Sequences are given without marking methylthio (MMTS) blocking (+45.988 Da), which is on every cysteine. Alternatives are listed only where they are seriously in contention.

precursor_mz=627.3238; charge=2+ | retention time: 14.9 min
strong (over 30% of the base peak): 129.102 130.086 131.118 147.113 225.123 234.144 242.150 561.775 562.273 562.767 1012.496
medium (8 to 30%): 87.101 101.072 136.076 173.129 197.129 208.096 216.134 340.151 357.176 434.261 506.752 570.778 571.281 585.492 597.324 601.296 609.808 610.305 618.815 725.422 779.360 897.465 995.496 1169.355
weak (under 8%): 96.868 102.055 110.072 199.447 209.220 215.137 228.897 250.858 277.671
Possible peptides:
#1 LQDGDKYSISK (confidence 0.99)
Theoretical neutral mass: 1252.6299 Da | Error: +2.5 ppm | Share of listed intensity explained: 67% | Backbone bonds with an ion: 8 of 10 | Source protein: LOW QUALITY PROTEIN: twitchin-like (LOC103512392, A0A3Q0IZK0) | Position in protein: 1487-1497 | Taxon: Diaphorina citri | Order not fixed by the main ion series: G4-D5, S8-I9
Matched peaks: 147.113 y1+ | 234.144 y2+ | 434.261 y4+ | 597.324 y5+ | 725.422 y6+ | 897.465 y8+ | 1012.496 y9+ | 506.752 y9++ | 570.778 y10++ | 242.150 b2+ | 357.176 b3+ | 129.102 y1-H2O+ | 130.086 y1-NH3+ | 216.134 y2-H2O+ | 561.775 y10-H2O++ | 562.273 y10-NH3++ | 225.123 b2-NH3+ | 340.151 b3-NH3+ | 618.815 prec-NH3++ | 101.072 imm Q | 136.076 imm Y | 571.281 y10++ iso1

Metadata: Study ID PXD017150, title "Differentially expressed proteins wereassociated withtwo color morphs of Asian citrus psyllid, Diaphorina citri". Biological source: Diaphorina citri. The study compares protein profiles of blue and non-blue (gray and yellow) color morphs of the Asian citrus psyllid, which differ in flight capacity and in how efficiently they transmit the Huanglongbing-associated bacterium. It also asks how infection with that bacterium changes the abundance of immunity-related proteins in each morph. Digestion of the proteins employed trypsin. These spectra were measured on Q Exactive.